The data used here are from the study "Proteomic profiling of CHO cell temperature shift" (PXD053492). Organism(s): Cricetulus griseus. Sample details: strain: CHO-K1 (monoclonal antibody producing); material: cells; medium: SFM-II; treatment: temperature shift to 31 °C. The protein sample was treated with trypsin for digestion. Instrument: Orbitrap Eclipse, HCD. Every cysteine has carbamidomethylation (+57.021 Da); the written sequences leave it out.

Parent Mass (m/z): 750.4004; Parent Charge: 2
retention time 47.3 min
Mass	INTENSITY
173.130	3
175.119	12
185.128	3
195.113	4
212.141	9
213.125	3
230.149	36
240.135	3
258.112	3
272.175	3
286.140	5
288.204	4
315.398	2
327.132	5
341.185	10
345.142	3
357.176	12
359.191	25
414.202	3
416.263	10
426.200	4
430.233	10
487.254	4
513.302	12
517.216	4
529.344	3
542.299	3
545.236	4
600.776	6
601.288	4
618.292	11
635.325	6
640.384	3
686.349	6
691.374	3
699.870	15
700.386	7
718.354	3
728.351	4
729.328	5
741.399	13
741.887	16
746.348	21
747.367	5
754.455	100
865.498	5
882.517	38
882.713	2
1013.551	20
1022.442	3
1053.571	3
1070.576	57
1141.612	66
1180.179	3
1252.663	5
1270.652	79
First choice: TKEAGMQPQLQIR (confidence 99%)
Formula: C63H110N20O20S | Theoretical neutral mass: 1498.7926 Da | Error: -4.2 ppm | Share of listed intensity explained: 82% | Cleavages seen: 11 of 12 | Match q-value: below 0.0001 | Precursor neutral mass: 1498.786 Da | Order not fixed by the main ion series: P8-Q9
Matched peaks: 754.455 is y_6, 1270.652 is y_11, 1141.612 is y_10, 1070.576 is y_9, 882.517 is y_7, 230.149 is b_2, 359.191 is b_3, 746.348 is b_7, 1013.551 is y_8, 741.887 is parent-NH3^2, 699.870 is y_12^2, 741.399 is parent-H2O^2, 175.119 is y_1, 618.292 is b_6, 341.185 is b_3-H2O, 416.263 is y_3, 430.233 is b_4, 212.141 is b_2-H2O, 865.498 is y_7-NH3, 729.328 is b_7-NH3, 487.254 is b_5, 288.204 is y_2, 213.125 is b_2-NH3, 691.374 is y_12-NH3^2, 718.354 is a_7, 529.344 is y_4, 640.384 is y_5-NH3